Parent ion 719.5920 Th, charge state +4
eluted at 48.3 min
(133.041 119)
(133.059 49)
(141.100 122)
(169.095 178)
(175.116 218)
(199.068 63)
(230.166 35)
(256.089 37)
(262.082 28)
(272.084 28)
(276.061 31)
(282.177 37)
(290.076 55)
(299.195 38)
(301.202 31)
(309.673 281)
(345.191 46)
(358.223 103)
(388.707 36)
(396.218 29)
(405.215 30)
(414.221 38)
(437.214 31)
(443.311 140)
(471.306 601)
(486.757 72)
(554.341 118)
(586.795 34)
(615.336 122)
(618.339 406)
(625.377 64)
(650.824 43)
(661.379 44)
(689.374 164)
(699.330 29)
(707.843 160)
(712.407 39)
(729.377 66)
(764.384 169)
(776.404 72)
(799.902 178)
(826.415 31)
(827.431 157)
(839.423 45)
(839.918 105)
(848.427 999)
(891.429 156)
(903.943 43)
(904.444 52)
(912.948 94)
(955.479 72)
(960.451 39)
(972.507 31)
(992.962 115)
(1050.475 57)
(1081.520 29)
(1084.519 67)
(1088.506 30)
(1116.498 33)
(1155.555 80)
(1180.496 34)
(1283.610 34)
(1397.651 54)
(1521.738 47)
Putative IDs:
1. (+229.16)-AGIM(+15.99)ASDC(+57.02)EPALNQAESRNPTLER [very strong]
Elemental formula: C114[13C]4H196N35[15N]O43S2
Calculated mass: 2874.3803 Da
Matched intensity: 87%
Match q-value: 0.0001
Source protein: Neurochondrin (Ncdn, Q9Z0E0)
Order not fixed by the main ion series: A15-E16, S17-R18, P20-E23
Interpreted peaks: 175.116 y(1); 615.336 y(5); 729.377 y(6); 972.507 y(8); 486.757 y(8)²⁺; 586.795 y(10)²⁺; 650.824 y(11)²⁺; 707.843 y(12)²⁺; 764.384 y(13)²⁺; 799.902 y(14)²⁺; 848.427 y(15)²⁺; 912.948 y(16)²⁺; 992.962 y(17)²⁺; 1050.475 y(18)²⁺; 301.202 b(1); 358.223 b(2); 471.306 b(3); 618.339 b(4); 689.374 b(5); 776.404 b(6); 891.429 b(7); 1180.496 b(9); 955.479 y(8)-NH3; 1084.519 y(9)-NH3; 1155.555 y(10)-NH3; 1283.610 y(11)-NH3; 1397.651 y(12)-NH3; 699.330 y(12)-NH3²⁺; 839.423 y(15)-H2O²⁺; 839.918 y(15)-NH3²⁺; 903.943 y(16)-H2O²⁺; 554.341 b(4)-CH4SO; 625.377 b(5)-CH4SO; 712.407 b(6)-CH4SO; 827.431 b(7)-CH4SO; 1116.498 b(9)-CH4SO; 443.311 a(3); 661.379 a(5); 141.100 internal PA-CO; 169.095 internal PA; 262.082 internal C(+57.02)E-CO; 276.061 internal DC(+57.02); 282.177 internal PAL; 290.076 internal C(+57.02)E; 396.218 internal PALN; 133.041 immonium C(cam); 230.166 tag ion; 904.444 y(16)-H2O²⁺ 13C

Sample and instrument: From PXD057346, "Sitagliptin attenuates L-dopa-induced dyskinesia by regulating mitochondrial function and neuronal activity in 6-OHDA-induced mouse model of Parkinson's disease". organism=Mus musculus. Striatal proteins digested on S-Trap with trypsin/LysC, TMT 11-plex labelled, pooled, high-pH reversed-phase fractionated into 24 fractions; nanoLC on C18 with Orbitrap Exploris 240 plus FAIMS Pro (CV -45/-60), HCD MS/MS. Sample conditions: run type: fraction series; material: striatum; mixed conditions: vehicle + L-dopa and sitagliptin + L-dopa; fraction: fraction 01. Digestion was done with trypsin. The mass spectrometer used was Orbitrap Exploris 240, with HCD as the fragmentation method.